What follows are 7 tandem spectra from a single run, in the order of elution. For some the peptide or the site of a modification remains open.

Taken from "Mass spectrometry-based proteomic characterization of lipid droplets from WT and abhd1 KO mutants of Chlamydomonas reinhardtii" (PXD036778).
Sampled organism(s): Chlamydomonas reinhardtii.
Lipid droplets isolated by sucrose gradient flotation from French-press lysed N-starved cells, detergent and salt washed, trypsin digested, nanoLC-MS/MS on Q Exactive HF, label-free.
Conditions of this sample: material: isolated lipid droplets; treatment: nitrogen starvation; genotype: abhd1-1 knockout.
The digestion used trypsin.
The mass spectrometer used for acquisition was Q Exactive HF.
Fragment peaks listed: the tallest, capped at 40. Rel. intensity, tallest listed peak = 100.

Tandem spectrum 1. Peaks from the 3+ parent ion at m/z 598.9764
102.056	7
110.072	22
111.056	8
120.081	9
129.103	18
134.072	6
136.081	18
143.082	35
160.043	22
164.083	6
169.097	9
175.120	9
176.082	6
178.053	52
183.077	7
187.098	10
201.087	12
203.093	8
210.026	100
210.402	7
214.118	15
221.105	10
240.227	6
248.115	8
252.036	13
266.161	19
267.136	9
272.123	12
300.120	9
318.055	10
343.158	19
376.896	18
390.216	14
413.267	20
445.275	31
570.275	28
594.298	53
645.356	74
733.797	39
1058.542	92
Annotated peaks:
y11 1058.542
y6 645.356
b2 143.082
y4 445.275
imm(H) 110.072
b4 343.158
y1-H2O 129.103
b3 214.118
internal AAE 272.123
imm(E) 102.056
Top candidate: AAAEQHKAAAEAAEAQVK as its M+1 isotope (85%)

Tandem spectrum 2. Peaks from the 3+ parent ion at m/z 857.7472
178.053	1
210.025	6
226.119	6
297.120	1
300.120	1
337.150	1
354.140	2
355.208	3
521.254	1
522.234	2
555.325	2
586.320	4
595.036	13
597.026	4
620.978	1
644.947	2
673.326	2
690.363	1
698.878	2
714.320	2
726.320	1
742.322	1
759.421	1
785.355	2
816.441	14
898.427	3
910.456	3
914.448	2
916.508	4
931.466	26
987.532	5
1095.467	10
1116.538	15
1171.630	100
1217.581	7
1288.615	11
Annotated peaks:
y9 931.466
y11 1116.538
y8 816.441
y13 1288.615
b12-NH3 1095.467
y12 1217.581
internal GPA 226.119
y3 355.208
y9-NH3 914.448
b6-NH3 522.234
y5 555.325
b4-NH3 354.140
b6-H2O 521.254
y7 759.421
b3-NH3 297.120
Top candidate: QGQGPAGSDKADVAATGQN[Deamidated]GGFTVHAK as its M+1 isotope (90%)

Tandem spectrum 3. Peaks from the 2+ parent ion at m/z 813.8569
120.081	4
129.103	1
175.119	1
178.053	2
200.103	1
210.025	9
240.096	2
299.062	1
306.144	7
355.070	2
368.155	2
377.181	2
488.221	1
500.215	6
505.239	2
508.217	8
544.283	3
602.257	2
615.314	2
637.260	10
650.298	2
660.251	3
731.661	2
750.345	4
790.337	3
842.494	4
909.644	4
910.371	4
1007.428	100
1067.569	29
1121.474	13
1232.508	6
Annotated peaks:
y8 1007.428
y9 1121.474
y5 637.260
y4 508.217
b3 306.144
y10-NH3 1232.508
internal PC[Carbamidomethyl]LE 500.215
y7 910.371
imm(F) 120.081
y6 750.345
internal PC[Carbamidomethyl]LEC[Carbamidomethyl] 660.251
b5 505.239
b4 377.181
b6-NH3 602.257
internal AQ 200.103
y1-H2O 129.103
Top candidate: TGFAQNPC[Carbamidomethyl]LEC[Carbamidomethyl]SNK as its M+1 isotope (99%)

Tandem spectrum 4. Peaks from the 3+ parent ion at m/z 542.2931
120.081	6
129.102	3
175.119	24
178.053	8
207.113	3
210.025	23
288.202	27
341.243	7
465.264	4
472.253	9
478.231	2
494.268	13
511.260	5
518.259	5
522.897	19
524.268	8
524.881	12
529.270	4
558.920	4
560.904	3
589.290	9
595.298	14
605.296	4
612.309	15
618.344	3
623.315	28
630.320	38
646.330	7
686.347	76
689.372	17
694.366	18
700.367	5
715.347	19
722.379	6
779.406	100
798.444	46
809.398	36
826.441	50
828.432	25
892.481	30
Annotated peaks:
y6 686.347
b8 826.441
a8 798.444
b6 630.320
y2 288.202
y1 175.119
b6-H2O 612.309
y5 589.290
b4 472.253
y4 518.259
b5-H2O 511.260
b5 529.270
Top candidate: RTVN[Deamidated]GTPVLPADDLR (95%)

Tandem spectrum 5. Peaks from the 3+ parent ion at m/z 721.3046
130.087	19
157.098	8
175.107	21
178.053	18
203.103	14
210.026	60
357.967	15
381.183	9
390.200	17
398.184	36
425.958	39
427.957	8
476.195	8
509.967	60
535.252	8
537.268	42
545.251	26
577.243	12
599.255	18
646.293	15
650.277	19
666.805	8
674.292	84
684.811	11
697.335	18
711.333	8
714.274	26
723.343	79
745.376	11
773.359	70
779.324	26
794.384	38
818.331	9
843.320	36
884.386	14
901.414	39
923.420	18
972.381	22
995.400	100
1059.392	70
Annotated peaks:
y8-CH4SO 995.400
y8 1059.392
y6 843.320
y6-CH4SO 779.324
y5 714.274
a2 175.107
y5-CH4SO 650.277
y1-NH3 130.087
y4 599.255
b2 203.103
y3 381.183
y4-CH4SO 535.252
Top candidate: TTPYHFEVQSEEDW[Dioxidation]M[Oxidation]SK (40%)

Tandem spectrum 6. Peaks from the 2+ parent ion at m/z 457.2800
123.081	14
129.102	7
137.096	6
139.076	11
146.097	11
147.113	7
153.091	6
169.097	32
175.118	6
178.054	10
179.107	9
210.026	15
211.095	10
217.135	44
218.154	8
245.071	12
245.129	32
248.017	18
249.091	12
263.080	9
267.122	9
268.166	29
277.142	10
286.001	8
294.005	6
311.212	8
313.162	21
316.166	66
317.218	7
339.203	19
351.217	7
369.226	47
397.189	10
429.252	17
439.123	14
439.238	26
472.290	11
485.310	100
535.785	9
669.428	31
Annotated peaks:
y5 485.310
b3 316.166
a2 217.135
internal PA 169.097
b2 245.129
y7 669.428
internal PAV 268.166
internal PAVA 339.203
b4 429.252
a1 146.097
y2 218.154
y1-H2O 129.102
y1 147.113
y3 317.218
Top candidate: [Delta:H(2)C(2)]-FAAIPAVAK (85%)

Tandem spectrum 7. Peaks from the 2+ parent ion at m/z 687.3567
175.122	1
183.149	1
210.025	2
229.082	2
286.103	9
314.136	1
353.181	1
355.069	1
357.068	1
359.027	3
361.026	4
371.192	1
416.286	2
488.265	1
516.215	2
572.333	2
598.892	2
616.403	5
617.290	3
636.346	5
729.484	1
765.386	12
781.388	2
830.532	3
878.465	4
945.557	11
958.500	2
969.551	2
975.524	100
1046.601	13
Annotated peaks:
y8 975.524
y6 765.386
b3 286.103
y5 636.346
y7 878.465
internal PIENY 617.290
y8-NH3 958.500
b2 229.082
y8^2 488.265
y1 175.122
Top candidate: [Acetyl]-ADGIPIENYIAR (85%)